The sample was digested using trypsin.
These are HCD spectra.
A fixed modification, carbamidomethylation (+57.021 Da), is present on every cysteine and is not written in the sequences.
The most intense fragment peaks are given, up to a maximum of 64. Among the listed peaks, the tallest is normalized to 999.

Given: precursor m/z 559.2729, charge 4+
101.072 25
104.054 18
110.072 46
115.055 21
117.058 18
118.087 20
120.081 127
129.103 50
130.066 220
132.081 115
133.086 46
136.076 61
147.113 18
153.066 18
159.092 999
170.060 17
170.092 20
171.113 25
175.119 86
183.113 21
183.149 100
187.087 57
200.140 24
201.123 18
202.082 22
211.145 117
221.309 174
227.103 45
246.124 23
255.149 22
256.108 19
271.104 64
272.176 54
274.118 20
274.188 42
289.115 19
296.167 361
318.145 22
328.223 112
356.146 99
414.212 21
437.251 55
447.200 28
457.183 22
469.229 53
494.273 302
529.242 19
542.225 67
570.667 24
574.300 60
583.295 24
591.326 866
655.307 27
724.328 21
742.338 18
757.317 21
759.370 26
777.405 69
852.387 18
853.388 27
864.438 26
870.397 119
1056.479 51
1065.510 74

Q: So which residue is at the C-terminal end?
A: The residue is arginine (R).

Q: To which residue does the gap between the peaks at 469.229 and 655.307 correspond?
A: Taking the difference yields 186.078, in agreement with tryptophan (W), residue mass 186.079.

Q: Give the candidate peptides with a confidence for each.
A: LPEEWSQWLGGSSWPGYVR
Probability: 0.99
Other possibilities: none found

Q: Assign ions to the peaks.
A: 101.072 Q immonium, 136.076 Y immonium, 159.092 W immonium, 171.113 internal LG, 175.119 y1, 183.149 a2, 202.082 internal GGS, 211.145 b2, 227.103 internal PE, 246.124 internal WS-CO, 256.108 internal WS-H2O, 274.118 internal WS, 274.188 y2, 289.115 internal GGSS, 296.167 y5²⁺, 318.145 internal PGY, 356.146 internal PEE, 414.212 internal WLGG, 437.251 y3, 469.229 b4, 494.273 y4, 542.225 internal PEEW, 574.300 y5-NH3, 591.326 y5, 655.307 b5, 724.328 b6-H2O, 742.338 b6, 757.317 internal PEEWSQ, 777.405 y6, 852.387 b7-H2O, 864.438 y7, 870.397 b7, 1056.479 b8, 1065.510 y10